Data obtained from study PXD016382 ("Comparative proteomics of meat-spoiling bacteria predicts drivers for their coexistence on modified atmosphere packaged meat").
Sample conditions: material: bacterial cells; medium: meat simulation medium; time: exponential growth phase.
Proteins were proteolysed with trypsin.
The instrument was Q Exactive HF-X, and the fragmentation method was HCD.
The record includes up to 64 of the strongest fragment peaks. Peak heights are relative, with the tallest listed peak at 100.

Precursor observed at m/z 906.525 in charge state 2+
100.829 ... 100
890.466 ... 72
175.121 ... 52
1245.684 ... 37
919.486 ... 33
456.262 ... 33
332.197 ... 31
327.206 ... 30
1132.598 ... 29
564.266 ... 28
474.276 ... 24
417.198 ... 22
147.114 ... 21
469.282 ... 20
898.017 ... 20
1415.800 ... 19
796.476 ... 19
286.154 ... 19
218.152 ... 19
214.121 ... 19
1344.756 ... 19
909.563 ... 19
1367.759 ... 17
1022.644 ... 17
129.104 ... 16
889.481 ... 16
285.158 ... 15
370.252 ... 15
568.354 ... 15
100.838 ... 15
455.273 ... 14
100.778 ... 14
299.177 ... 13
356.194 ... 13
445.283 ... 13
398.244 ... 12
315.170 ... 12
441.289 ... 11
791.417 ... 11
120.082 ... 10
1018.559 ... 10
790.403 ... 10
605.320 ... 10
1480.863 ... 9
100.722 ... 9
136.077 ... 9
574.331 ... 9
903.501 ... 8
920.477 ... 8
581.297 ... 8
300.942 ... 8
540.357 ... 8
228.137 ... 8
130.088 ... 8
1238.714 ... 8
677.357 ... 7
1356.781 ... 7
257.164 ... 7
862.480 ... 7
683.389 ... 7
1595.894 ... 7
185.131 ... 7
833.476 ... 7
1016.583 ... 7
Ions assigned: y1 +K at 147.114 | y2 +A at 218.152 | y3 +N at 332.197 | y4 +I at 445.283 | y5 +E at 574.331 | y7 +SE at 790.403 | y8 +L at 903.501 | y9 +I at 1016.583 | y12 +NLI at 1356.781 | b4 at 456.262 | b6 +NL at 683.389 | b7 +I at 796.476 | b8 +I at 909.563 | b9 +L at 1022.644 | b11 +SE at 1238.714 | b12 +E at 1367.759 | b13 +I at 1480.863 | b15²⁺ +NA at 833.476 | y1-H2O at 129.104 | y1-NH3 at 130.088 | y3-NH3 at 315.170 | p-NH3²⁺ at 898.017
Best hit: RALDNLIILSEEINAK
Reliability: 0.99
Alternative assignments: none
Matched intensity: 28% | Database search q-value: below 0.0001 | Observed mass: 1811.035 Da | Stretches of unproven order: R1-D4, N5-L6, S10-E11
Another precursor seems to contribute: LAGGVAVINVGAATETELK (2+, m/z 907.02): b2 at 185.131 | b4 at 299.177 | b5 at 398.244 | b6 at 469.282 | b7 at 568.354 | y9 at 919.486 | y10 at 1018.559 | y11 at 1132.598 | y12 at 1245.684 | y13 at 1344.756